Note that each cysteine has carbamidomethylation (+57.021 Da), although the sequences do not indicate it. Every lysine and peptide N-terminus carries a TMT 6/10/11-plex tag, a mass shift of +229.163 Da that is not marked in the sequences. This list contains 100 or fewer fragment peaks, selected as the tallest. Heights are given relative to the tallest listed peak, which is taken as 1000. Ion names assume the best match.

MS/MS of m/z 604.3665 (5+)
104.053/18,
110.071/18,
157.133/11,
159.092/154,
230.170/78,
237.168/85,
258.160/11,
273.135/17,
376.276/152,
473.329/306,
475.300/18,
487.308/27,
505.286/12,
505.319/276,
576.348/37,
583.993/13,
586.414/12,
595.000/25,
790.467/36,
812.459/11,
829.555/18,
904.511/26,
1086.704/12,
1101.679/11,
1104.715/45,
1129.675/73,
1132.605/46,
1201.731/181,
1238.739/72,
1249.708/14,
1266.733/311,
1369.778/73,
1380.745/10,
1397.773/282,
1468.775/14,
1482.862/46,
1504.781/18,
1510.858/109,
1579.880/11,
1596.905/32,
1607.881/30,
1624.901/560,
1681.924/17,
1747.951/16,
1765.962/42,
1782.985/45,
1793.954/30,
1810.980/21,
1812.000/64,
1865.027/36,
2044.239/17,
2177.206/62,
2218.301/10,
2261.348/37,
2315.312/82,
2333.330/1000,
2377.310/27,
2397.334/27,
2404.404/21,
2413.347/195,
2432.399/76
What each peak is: 376.28 y1 +K, 473.33 y2 +P, 237.17 y2^2+, 586.41 y3 +L, 829.56 b3 +KIE, 1086.70 b5 +TR, 1201.73 b6 +D, 2044.24 b12, 2218.30 b14 +SS, 2333.33 b15 +D, 2432.40 b16 +V, 2315.31 b15-18, 2404.40 a16, 230.17 cleaved tag
What it could be: {"KIETRDGKLVSESSDVLPK": "99%"}
Elemental formula: C122[13C]16H237N29[15N]4O40
Precursor error: +0.6 ppm
Intensity explained: 40%
Backbone bonds with an ion: 9 of 18
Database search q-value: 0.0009
Organism: Homo sapiens

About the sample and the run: The sample analysed here came from Homo sapiens. Conditions of this sample: material: esophageal biopsy; multiplexed: Barrett's esophagus, paired adjacent normal and non-Barrett's control biopsies. Peptides were generated by digestion with trypsin. Acquired on Q Exactive HF-X. Charge deconvolution was applied to those fragments whose charge was readable.